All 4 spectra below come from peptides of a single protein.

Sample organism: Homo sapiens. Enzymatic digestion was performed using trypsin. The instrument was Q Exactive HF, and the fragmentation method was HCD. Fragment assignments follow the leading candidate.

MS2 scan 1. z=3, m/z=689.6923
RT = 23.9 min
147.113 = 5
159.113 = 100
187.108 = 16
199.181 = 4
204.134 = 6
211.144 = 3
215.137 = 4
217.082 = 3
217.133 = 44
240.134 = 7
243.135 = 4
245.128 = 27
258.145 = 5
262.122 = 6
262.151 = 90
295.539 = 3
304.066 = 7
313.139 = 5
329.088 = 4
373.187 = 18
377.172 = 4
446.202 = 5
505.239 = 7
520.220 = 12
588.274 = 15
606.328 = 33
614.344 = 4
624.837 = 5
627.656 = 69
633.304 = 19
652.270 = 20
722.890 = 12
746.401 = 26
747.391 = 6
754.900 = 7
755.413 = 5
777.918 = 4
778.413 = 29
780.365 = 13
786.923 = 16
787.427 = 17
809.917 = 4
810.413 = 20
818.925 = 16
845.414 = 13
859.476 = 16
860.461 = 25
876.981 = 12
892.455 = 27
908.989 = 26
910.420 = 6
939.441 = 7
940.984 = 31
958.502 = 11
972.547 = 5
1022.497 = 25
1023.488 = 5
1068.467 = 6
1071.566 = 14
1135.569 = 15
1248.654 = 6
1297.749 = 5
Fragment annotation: 262.151 y2 +SR; 377.172 y3 +D; 505.239 y4 +Q; 652.270 y5 +M(ox); 780.365 y6 +K; 1022.497 y8 +LE; 1135.569 y9 +L; 1248.654 y10 +L; 624.837 y10 2+; 754.900 y12 2+ +M(ox)L; 818.925 y13 2+ +Q; 892.455 y14 2+ +F; 940.984 y15 2+ +P; 627.656 y15 3+; 187.108 b2 +SV; 245.128 y2-NH3; 588.274 y5-CH4SO; 845.414 y7-CH4SO; 446.202 y7-H2O 2+; 1297.749 y11-CH4SO; 722.890 y12-CH4SO 2+; 786.923 y13-CH4SO 2+; 809.917 y13-H2O 2+; 810.413 y13-NH3 2+; 860.461 y14-CH4SO 2+; 908.989 y15-CH4SO 2+; 755.413 b7-CH4SO; 159.113 a2; 215.137 int. LE-CO; 240.134 int. EK-H2O; 243.135 int. LE; 258.145 int. EK; 373.187 int. PFQ; 520.220 int. PFQM(ox); 633.304 int. PFQM(ox)L; 787.427 y13-CH4SO 2+ isotope
Candidate: SVPFQM(ox)LLLLEKM(ox)QDSR
Probability: 0.99

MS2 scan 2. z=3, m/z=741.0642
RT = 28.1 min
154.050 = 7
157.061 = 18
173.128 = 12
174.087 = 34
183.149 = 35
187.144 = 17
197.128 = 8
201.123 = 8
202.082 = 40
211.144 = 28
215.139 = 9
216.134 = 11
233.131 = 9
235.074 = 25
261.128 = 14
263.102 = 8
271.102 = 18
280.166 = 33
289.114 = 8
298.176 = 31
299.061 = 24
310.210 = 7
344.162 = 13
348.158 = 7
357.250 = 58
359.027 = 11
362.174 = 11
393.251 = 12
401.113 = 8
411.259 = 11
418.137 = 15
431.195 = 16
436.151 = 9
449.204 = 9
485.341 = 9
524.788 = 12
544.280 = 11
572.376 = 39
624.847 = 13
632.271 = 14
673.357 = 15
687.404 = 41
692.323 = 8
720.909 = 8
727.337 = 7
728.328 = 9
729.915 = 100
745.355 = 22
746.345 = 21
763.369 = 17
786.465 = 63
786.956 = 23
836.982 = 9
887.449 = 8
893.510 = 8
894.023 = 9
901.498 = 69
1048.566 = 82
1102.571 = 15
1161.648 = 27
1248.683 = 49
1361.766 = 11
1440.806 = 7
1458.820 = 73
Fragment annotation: 357.250 y3 +PLK; 485.341 y4 +K; 572.376 y5 +S; 687.404 y6 +D; 786.465 y7 +V; 901.498 y8 +D; 1048.566 y9 +F; 524.788 y9 2+; 1161.648 y10 +L; 1248.683 y11 +S; 624.847 y11 2+; 1361.766 y12 +L; 1458.820 y13 +P; 729.915 y13 2+; 836.982 y15 2+ +TL; 202.082 b2 +NS; 289.114 b3 +S; 436.151 b4 +M(ox); 763.369 b7 +LTL; 1440.806 y13-H2O; 720.909 y13-H2O 2+; 271.102 b3-H2O; 418.137 b4-H2O; 632.271 b6-H2O; 745.355 b7-H2O; 746.345 b7-NH3; 174.087 a2; 173.128 int. LS-CO; 183.149 int. LP-CO; 187.144 int. LT-CO; 197.128 int. LT-H2O; 201.123 int. LS; 211.144 int. LP; 215.139 int. LT; 216.134 int. SK; 233.131 int. M(ox)L-CO; 235.074 int. SM(ox); 261.128 int. M(ox)L; 263.102 int. FD; 280.166 int. PLS-H2O; 298.176 int. PLS; 344.162 int. M(ox)LT-H2O; 348.158 int. SM(ox)L; 362.174 int. M(ox)LT; 411.259 int. LPLS; 449.204 int. SM(ox)LT; 673.357 int. PLSLFD
Candidate: NSSM(ox)LTLPLSLFDVDSKPLK
Probability: 0.99

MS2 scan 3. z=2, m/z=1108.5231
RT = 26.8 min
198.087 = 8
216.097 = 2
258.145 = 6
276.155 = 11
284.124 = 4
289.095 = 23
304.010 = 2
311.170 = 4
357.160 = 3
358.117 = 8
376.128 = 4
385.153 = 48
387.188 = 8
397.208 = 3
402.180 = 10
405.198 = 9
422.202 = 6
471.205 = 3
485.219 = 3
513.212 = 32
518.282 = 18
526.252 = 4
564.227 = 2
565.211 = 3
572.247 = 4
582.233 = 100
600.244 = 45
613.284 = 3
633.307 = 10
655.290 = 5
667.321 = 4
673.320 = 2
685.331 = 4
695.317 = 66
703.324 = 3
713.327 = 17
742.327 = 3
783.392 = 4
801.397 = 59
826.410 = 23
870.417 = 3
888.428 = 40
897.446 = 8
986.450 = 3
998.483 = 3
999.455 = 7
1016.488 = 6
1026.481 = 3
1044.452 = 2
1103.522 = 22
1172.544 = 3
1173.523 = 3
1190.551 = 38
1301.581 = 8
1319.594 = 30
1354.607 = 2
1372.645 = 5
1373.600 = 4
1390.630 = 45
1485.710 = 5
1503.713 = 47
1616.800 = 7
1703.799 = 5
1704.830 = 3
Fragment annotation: 276.155 y2 +EK; 405.198 y3 +E; 518.282 y4 +L; 633.307 y5 +D; 801.397 y7 +PA; 888.428 y8 +S; 1016.488 y9 +Q; 1103.522 y10 +S; 1190.551 y11 +S; 1319.594 y12 +E; 1390.630 y13 +A; 1503.713 y14 +L; 1616.800 y15 +I; 385.153 b3 +(pyro)-QIC(cam); 513.212 b4 +Q; 600.244 b5 +S; 713.327 b6 +I; 826.410 b7 +L; 897.446 b8 +A; 1026.481 b9 +E; 258.145 y2-H2O; 387.188 y3-H2O; 783.392 y7-H2O; 870.417 y8-H2O; 998.483 y9-H2O; 999.455 y9-NH3; 1172.544 y11-H2O; 1173.523 y11-NH3; 1301.581 y12-H2O; 1373.600 y13-NH3; 1485.710 y14-H2O; 582.233 b5-H2O; 695.317 b6-H2O; 357.160 a3; 485.219 a4; 572.247 a5; 685.331 a6; 198.087 int. QS-H2O; 216.097 int. QS; 284.124 int. PAD; 289.095 int. C(cam)Q; 358.117 int. C(cam)QS-H2O; 376.128 int. C(cam)QS; 397.208 int. PADL; 402.180 int. IC(cam)Q; 526.252 int. PADLE; 655.290 int. PADLEE
Candidate: (pyro)-QIC(cam)QSILAESSQSPADLEEK
Probability: 0.99

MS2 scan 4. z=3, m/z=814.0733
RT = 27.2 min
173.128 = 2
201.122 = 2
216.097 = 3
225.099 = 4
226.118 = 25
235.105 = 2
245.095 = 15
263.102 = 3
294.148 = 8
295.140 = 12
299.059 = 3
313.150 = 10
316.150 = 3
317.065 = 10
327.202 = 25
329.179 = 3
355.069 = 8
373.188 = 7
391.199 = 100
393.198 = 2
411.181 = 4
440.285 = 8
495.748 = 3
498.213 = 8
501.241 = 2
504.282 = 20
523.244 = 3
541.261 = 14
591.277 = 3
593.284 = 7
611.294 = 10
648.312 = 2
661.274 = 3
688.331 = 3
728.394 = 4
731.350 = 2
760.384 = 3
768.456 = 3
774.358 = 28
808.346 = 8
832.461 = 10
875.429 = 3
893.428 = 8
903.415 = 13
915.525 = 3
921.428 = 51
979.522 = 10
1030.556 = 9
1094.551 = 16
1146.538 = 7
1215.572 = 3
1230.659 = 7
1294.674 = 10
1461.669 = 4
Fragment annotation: 294.148 y2 +M(ox)K; 391.199 y3 +P; 504.282 y4 +L; 832.461 y7 +SQI; 979.522 y8 +F; 1094.551 y9 +D; 1294.674 y11 +SL; 760.384 y13 2+ +PQ; 411.181 b3 +IC(cam)H; 498.213 b4 +S; 611.294 b5 +L; 774.358 b6 +Y; 921.428 b7 +F; 1146.538 b9 +PQ; 1461.669 b12 +SLD; 731.350 b12 2+; 327.202 y3-CH4SO; 373.188 y3-H2O; 440.285 y4-CH4SO; 728.394 y6-NH3; 768.456 y7-CH4SO; 915.525 y8-CH4SO; 1030.556 y9-CH4SO; 593.284 b5-H2O; 903.415 b7-H2O; 1215.572 b10-H2O; 893.428 a7; 173.128 int. SL-CO; 201.122 int. SL; 216.097 int. QS; 225.099 int. HS; 226.118 int. PQ; 235.105 int. FS; 245.095 int. PM(ox); 263.102 int. DF; 295.140 int. PQS-H2O; 313.150 int. PQS; 316.150 int. SLD; 329.179 int. QSL; 501.241 int. HSLY; 541.261 int. PQSLD; 688.331 int. PQSLDF
Candidate: IC(cam)HSLYFPQSLDFSQILPM(ox)K
Probability: 0.99

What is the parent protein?
Ubl carboxyl-terminal hydrolase 18 (USP18, Q9UMW8).

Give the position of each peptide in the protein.
QICQSILAESSQSPADLEEK (10-29), SVPFQMLLLLEKMQDSR (98-114), NSSMLTLPLSLFDVDSKPLK (188-207), ICHSLYFPQSLDFSQILPMK (269-288).

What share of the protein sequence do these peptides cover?
In residues: 77 of 372, or 21%.